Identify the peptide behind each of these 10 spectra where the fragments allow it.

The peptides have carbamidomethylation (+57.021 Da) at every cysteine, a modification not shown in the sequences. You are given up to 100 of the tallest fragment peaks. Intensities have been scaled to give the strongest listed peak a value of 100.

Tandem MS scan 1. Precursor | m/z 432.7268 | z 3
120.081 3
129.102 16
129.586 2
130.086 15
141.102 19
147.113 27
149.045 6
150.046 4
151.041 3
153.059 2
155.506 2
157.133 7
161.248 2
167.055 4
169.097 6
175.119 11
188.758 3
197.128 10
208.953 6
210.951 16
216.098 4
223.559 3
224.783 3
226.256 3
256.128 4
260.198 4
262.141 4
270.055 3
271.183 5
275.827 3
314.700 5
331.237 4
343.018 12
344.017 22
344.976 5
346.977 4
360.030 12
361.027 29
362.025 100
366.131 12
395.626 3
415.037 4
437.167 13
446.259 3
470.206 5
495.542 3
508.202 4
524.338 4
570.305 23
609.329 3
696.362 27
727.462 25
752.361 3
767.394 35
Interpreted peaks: no ion series assigned
Best match: none found

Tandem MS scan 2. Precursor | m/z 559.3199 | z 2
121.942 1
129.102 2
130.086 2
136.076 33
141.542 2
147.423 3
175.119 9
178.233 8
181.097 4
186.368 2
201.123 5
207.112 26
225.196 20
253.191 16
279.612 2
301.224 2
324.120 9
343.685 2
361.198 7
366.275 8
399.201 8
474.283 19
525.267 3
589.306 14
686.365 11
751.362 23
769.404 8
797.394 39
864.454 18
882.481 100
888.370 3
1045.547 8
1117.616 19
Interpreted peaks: no ion series assigned
Best match: no confident match

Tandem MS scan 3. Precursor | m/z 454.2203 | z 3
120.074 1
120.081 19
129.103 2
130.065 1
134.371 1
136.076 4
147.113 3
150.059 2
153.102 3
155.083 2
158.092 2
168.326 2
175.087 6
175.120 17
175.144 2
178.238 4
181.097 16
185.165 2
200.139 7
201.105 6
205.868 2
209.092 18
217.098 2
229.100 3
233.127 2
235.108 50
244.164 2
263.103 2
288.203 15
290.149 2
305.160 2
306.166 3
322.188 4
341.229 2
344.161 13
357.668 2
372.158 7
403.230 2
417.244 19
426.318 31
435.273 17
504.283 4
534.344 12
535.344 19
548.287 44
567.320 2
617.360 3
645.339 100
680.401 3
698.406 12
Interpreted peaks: no ion series assigned
Best match: no confident match

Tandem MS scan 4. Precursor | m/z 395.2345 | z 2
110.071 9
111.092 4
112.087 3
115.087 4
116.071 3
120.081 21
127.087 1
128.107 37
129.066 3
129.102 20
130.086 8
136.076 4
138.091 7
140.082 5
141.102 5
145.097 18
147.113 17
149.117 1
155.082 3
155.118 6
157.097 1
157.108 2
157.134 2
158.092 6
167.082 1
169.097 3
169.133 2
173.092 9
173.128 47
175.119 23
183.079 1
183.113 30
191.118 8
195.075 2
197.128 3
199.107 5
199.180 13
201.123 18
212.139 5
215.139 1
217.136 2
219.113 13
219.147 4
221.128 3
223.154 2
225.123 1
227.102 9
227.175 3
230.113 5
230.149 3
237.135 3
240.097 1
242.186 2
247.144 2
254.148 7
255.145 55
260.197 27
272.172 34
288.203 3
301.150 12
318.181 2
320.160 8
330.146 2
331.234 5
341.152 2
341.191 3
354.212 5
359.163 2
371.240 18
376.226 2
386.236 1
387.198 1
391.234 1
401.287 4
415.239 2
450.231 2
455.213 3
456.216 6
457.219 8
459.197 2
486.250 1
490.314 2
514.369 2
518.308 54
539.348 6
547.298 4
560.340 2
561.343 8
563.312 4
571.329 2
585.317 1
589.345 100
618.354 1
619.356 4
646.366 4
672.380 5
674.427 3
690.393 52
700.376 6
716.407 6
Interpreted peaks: 589.345 (y5); 255.145 (y2-NH3); 518.308 (y4); 690.393 (y6); 173.128 (a2); 272.172 (y2); 183.113 (b2-H2O); 175.119 (y1); 120.081 (imm(F)); 371.240 (y3); 145.097 (int TA-CO); 201.123 (b2); 219.113 (int AF); 173.092 (int TA); 191.118 (int AF-CO); 320.160 (int TAF); 254.148 (b3-H2O); 158.092 (y1-NH3); 354.212 (y3-NH3); 672.380 (y6-H2O); 219.147 (int FV-CO); 112.087 (imm(R-NH3)); 155.082 (int TA-H2O); 197.128 (int VP); 318.181 (int AFV); 247.144 (int FV); 169.133 (int VP-CO); 157.108 (y1-H2O)
Best match: VTAFVPR
How sure: probable
Not ruled out: none
Formula: C37H60N10O9
Calculated mass: 788.4545 Da

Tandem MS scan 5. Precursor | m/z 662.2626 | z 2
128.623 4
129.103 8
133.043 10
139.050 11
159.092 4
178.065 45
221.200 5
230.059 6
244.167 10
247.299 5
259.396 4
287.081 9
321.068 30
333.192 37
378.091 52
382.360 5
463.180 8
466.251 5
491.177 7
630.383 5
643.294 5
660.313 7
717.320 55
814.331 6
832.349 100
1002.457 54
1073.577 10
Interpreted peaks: no ion series assigned
Best match: no confident match

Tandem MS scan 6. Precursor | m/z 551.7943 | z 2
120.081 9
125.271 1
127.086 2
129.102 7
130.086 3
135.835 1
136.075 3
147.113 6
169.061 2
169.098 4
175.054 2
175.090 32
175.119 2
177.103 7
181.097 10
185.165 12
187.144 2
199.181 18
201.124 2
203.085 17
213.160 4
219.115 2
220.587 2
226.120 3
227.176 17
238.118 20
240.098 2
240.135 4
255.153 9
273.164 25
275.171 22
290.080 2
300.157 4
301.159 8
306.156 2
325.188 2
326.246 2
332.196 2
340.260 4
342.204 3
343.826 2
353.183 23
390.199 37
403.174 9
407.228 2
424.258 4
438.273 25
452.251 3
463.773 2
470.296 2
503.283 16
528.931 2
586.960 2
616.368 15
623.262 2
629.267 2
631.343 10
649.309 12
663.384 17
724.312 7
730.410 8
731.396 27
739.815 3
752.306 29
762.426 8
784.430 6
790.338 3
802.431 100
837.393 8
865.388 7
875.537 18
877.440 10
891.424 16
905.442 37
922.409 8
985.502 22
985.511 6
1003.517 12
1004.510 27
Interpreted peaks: no ion series assigned
Best match: none found

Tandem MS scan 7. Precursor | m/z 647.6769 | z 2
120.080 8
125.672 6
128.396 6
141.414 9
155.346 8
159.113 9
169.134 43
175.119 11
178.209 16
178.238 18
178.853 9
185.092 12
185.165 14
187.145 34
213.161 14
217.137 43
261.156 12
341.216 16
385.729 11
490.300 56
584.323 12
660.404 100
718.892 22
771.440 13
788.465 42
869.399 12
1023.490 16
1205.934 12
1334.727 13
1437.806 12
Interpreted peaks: no ion series assigned
Best match: unassigned

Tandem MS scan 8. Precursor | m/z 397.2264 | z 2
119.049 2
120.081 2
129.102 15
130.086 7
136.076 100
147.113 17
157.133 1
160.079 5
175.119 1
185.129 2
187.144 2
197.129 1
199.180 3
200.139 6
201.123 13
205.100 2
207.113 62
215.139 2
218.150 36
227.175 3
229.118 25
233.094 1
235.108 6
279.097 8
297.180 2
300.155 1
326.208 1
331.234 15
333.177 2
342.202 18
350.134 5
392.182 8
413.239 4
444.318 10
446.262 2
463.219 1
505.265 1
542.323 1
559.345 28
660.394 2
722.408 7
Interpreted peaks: 136.076 (imm(Y)); 207.113 (a2); 218.150 (y2); 559.345 (y5); 229.118 (int DL); 342.202 (int DLL); 147.113 (y1); 129.102 (y1-H2O); 331.234 (y3); 201.123 (y2-NH3); 444.318 (y4); 279.097 (int YD); 392.182 (int YDL); 130.086 (y1-NH3); 722.408 (y6); 200.139 (y2-H2O); 235.108 (b2); 350.134 (b3); 413.239 (int DLLA); 199.180 (int LL-CO); 227.175 (int LL); 185.129 (int LA); 463.219 (b4); 505.265 (int YDLL); 157.133 (int LA-CO); 542.323 (y5-NH3)
Best match: AYDLLAK
How sure: probable
Not ruled out: none
Formula: C37H60N8O11
Calculated mass: 792.4382 Da

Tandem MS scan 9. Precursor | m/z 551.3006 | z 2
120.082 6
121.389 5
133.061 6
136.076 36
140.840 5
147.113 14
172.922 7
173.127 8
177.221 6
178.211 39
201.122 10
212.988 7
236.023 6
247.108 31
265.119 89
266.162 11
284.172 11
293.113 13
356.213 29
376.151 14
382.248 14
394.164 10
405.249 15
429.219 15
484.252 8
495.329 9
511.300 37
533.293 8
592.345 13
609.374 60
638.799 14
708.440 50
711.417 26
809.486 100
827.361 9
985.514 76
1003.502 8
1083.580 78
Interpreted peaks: no ion series assigned
Best match: no peptide assigned

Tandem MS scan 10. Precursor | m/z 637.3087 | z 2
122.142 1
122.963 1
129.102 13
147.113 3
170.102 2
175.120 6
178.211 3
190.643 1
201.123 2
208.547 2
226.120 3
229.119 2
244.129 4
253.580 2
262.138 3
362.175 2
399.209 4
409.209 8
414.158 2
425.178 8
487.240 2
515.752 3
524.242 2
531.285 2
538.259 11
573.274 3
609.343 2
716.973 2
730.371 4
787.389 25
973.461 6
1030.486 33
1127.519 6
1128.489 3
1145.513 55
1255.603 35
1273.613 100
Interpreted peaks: no ion series assigned
Best match: unknown

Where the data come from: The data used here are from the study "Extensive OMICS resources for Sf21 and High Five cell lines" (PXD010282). Species listed for the study: Spodoptera frugiperda and Trichoplusia ni. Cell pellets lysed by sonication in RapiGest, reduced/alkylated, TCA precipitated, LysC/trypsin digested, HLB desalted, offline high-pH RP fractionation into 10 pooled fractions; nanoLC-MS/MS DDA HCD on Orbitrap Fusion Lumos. Protein cleavage by trypsin. The software merged each recognised isotope cluster into one peak at charge 1.